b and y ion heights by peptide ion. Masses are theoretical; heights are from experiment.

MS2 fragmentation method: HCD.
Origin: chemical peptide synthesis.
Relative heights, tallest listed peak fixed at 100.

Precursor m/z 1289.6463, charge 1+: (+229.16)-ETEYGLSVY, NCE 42
182.081 3 y1
359.213 85 b1
460.260 54 b2
589.303 100 b3
752.366 35 b4
809.388 49 b5
922.472 7 b6
1009.504 2 b7

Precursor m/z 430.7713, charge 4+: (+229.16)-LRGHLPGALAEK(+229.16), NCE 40
278.692 2 b3^2
320.870 2 b7^3
343.254 2 b1
347.222 21 b4^2
376.276 67 y1
403.764 34 b5^2
452.290 18 b6^2
480.801 100 b7^2
499.355 3 b2
505.318 46 y2
516.319 40 b8^2
556.377 3 b3
572.861 4 b9^2
576.355 33 y3
693.436 14 b4
806.520 18 b5
960.594 3 b7
1031.631 2 b8

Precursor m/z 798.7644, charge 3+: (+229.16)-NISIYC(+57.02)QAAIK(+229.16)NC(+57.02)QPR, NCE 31
175.119 29 y1
272.172 46 y2
344.213 68 b1
400.230 11 y3
457.297 64 b2
516.285 14 y6^2
544.329 46 b3
560.261 18 y4
572.827 18 y7^2
608.345 29 y8^2
643.864 29 y9^2
657.413 79 b4
674.304 43 y5
707.893 21 y10^2
787.908 21 y11^2
820.477 71 b5
860.995 54 b11^2
869.440 54 y12^2
918.016 21 b12^2
925.982 25 y13^2
969.498 100 y14^2
980.507 25 b6
998.031 25 b13^2
1026.040 64 y15^2
1031.562 46 y6
1062.061 64 b14^2
1108.566 25 b7
1110.587 43 b15^2
1144.646 29 y7
1179.603 14 b8
1215.683 36 y8
1250.640 21 b9
1286.720 21 y9
1363.724 11 b10
1737.873 7 y12

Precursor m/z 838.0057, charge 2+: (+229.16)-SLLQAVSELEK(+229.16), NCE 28
317.202 35 b1
376.276 76 y1
430.286 47 b2
505.318 35 y2
543.370 71 b3
618.402 41 y3
671.429 65 b4
742.466 65 b5
747.445 24 y4
834.477 100 y5
841.534 88 b6
928.567 18 b7
933.545 47 y6
1004.583 47 y7
1057.609 24 b8
1132.641 41 y8
1170.693 18 b9
1245.725 24 y9
1299.736 24 b10

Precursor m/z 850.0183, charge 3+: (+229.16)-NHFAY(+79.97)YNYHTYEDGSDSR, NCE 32
175.119 11 y1
262.151 100 y2
314.674 2 b3^2
344.213 12 b1
350.192 6 b4^2
377.178 3 y3
471.707 27 b5^2
481.272 18 b2
521.231 31 y5
553.239 7 b6^2
583.739 17 y10^2
610.260 37 b7^2
628.340 13 b3
636.258 15 y6
665.271 5 y11^2
691.792 15 b8^2
699.378 12 b4
722.292 3 y12^2
760.322 23 b9^2
765.301 11 y7
810.845 9 b10^2
928.364 33 y8
942.407 7 b5
956.898 5 b12^2
1014.412 12 b13^2
1029.412 44 y9
1034.391 4 y16^2
1102.921 5 y17^2
1105.471 6 b6
1143.952 14 b16^2
1166.471 14 y10
1219.514 13 b7
1329.534 4 y11
1382.577 19 b8
1443.577 3 y12

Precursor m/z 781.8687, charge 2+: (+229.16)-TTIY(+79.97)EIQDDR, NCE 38
175.119 72 y1
290.146 100 y2
331.218 24 b1
405.173 12 y3
432.266 21 b2
533.231 7 y4
545.350 20 b3
646.315 11 y5
775.358 4 y6
788.379 9 b4
917.422 22 b5
1018.388 6 y7
1030.506 6 b6
1131.472 4 y8
1158.565 4 b7
1232.520 5 y9
1273.591 6 b8
1388.618 6 b9

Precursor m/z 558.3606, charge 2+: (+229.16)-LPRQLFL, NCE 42
132.102 8 y1
279.170 29 y2
343.254 100 b1
362.737 24 b4^2
419.279 15 b5^2
440.307 3 b2
492.813 14 b6^2
596.408 25 b3
676.414 4 y5
724.467 2 b4
773.467 69 y6
837.551 3 b5

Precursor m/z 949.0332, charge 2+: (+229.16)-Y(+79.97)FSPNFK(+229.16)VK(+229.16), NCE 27
376.276 100 y1
473.200 37 b1
475.344 33 y2
595.887 15 y6^2
620.268 26 b2
639.403 11 y7^2
707.300 43 b3
711.865 17 b7^2
712.937 14 y8^2
761.399 48 b8^2
832.602 20 y3
918.396 19 b5
979.670 15 y4
1065.464 8 b6
1190.766 37 y6
1277.798 11 y7
1422.722 10 b7
1424.867 7 y8
1521.791 14 b8

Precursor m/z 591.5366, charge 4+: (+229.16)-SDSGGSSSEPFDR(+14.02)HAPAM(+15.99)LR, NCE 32
175.119 3 y1
302.168 8 y5^2
327.852 3 y8^3
432.229 3 b2
447.568 21 y11^3
491.274 6 y8^2
506.276 2 y4
519.261 6 b3
519.593 3 y13^3
548.603 5 y14^3
563.927 3 b14^3
576.283 12 b4
577.614 3 y15^3
603.328 15 y5
622.322 7 y10^2
633.304 29 b5
670.848 100 y11^2
720.336 19 b6
735.370 16 y12^2
778.886 23 y13^2
807.368 9 b7
822.402 17 y14^2
845.387 3 b14^2
865.918 4 y15^2
894.400 7 b8
1023.443 4 b9

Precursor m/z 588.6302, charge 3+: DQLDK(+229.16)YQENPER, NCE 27
175.119 7 y1
244.093 86 b2
357.177 11 b3
386.683 7 y6^2
401.214 14 y3
415.234 18 b5^2
496.766 7 b6^2
515.257 21 y4
560.795 7 b7^2
625.317 7 b8^2
644.300 50 y5
646.843 32 y8^2
704.357 96 y9^2
760.899 100 y10^2
772.358 36 y6
829.462 7 b5
935.422 25 y7
992.525 4 b6

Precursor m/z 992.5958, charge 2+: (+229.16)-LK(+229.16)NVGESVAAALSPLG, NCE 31
189.123 3 y2
286.176 39 y3
373.208 13 y4
643.398 15 b8^2
678.916 34 b9^2
714.435 62 b10^2
749.953 100 b11^2
806.495 33 b12^2
814.555 1 b3
850.011 33 b13^2
913.624 2 b4
955.080 1 b15^2
1099.688 2 b6
1186.720 1 b7
1285.788 3 b8
1356.825 4 b9
1427.862 4 b10
1498.899 5 b11
1611.983 5 b12
1699.015 5 b13

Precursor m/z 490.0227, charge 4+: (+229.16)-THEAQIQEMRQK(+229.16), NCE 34
234.642 31 b2^2
299.163 83 b3^2
330.721 3 y3^2
331.218 13 b1
334.682 53 b4^2
376.276 25 y1
396.242 52 y4^2
398.711 48 b5^2
455.253 7 b6^2
460.763 21 y5^2
468.277 73 b2
504.334 11 y2
524.792 89 y6^2
542.958 3 y11^3
581.334 100 y7^2
583.804 4 b8^2
597.319 18 b3
645.364 76 y8^2
668.357 20 b4
680.882 70 y9^2
745.403 18 y10^2
796.415 11 b5

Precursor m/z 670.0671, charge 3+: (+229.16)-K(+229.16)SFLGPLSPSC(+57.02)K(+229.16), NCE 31
294.218 3 b1^2
312.173 2 y3^2
337.734 5 b2^2
360.699 34 y4^2
376.276 11 y1
404.215 14 y5^2
411.268 27 b3^2
467.810 35 b4^2
496.321 52 b5^2
509.284 9 y7^2
536.306 13 y2
537.794 4 y8^2
544.847 15 b6^2
601.389 59 b7^2
623.338 19 y3
644.905 79 b8^2
674.460 2 b2
720.391 100 y4
736.948 3 b10^2
807.423 43 y5
816.963 1 b11^2
821.529 7 b3
920.507 8 y6
934.613 13 b4
991.634 21 b5
1017.560 11 y7
1074.582 17 y8
1187.666 3 y9
1201.771 7 b7
1288.803 10 b8
1421.766 1 y11